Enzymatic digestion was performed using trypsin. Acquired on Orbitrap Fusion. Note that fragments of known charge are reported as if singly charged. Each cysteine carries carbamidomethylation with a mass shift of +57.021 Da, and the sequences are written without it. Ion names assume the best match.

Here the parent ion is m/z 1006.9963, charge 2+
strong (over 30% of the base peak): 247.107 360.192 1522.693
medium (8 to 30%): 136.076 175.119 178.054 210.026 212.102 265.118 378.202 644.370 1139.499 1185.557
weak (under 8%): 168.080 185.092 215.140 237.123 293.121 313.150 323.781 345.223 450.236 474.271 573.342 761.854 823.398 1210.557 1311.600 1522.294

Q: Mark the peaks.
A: 136.076 [Y immonium] | 175.119 [y1+] | 212.102 [PN internal] | 215.140 [TI internal] | 237.123 [a2+] | 247.107 [b2-H2O+] | 265.118 [b2+] | 313.150 [PNT internal] | 345.223 [y3+] | 360.192 [b3-H2O+] | 378.202 [b3+] | 474.271 [y4+] | 573.342 [y5+] | 644.370 [y6+] | 761.854 [y14++] | 1139.499 [y10+] | 1210.557 [y11+] | 1311.600 [y12+] | 1522.693 [y14+]

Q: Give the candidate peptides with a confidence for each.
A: YTILPNTAGCYDAVEAVR
Est. probability: 90%

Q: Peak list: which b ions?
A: b2 and b3.

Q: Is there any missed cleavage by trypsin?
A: There are none.